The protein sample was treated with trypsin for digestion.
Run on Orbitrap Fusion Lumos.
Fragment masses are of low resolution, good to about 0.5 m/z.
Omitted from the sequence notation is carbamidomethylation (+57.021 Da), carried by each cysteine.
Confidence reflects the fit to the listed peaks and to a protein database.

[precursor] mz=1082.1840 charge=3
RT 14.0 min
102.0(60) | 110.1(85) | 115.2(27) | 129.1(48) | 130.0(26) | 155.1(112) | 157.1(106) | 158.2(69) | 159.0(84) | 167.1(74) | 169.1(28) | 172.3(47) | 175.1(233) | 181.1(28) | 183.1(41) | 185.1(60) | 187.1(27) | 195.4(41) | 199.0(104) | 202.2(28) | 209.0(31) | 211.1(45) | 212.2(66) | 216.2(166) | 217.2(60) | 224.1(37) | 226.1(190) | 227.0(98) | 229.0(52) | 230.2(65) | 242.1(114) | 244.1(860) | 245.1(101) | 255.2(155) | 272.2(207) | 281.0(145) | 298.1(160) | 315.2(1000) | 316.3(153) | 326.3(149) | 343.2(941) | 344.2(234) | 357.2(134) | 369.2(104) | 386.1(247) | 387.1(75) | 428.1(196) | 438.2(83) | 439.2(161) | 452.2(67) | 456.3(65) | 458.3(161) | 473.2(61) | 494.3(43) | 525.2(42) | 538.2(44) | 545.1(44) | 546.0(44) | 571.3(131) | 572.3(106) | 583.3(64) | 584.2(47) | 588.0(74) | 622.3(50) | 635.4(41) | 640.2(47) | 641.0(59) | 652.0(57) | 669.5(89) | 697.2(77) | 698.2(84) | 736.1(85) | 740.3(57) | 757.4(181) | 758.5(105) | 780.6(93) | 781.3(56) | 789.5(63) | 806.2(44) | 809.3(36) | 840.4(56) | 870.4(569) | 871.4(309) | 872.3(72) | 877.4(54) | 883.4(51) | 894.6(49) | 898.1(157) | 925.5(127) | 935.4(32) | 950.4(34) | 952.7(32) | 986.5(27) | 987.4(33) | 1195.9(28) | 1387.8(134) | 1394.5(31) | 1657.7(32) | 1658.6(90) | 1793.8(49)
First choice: NEAASPGSGGGGGGLGPGAHGYGPSPIDLWLDAPR [highly likely]
Mods: none
Chemical formula: C141H210N42O47
Calculated monoisotopic mass: 3243.5334 Da
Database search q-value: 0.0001
Observed mass: 3243.530 Da
Peaks accounted for: H immonium at 110.1 | y1-H2O+ at 157.1 | W immonium at 159.0 | y3++ at 172.3 | y1+ at 175.1 | a2+ at 216.2 | b2-H2O+ at 226.1 | b2+ at 244.1 | y2-NH3+ at 255.2 | y2+ at 272.2 | b3-NH3+ at 298.1 | b3+ at 315.2 | y3-NH3+ at 326.3 | y3+ at 343.2 | b4-NH3+ at 369.2 | b4+ at 386.1 | b4+ iso1 at 387.1 | y4+ at 458.3 | b5+ at 473.2 | y5+ at 571.3 | b8-NH3+ at 697.2 | y6+ at 757.4 | y6+ iso1 at 758.5 | y7+ at 870.4 | y7+ iso1 at 871.4 | y16+ at 1793.8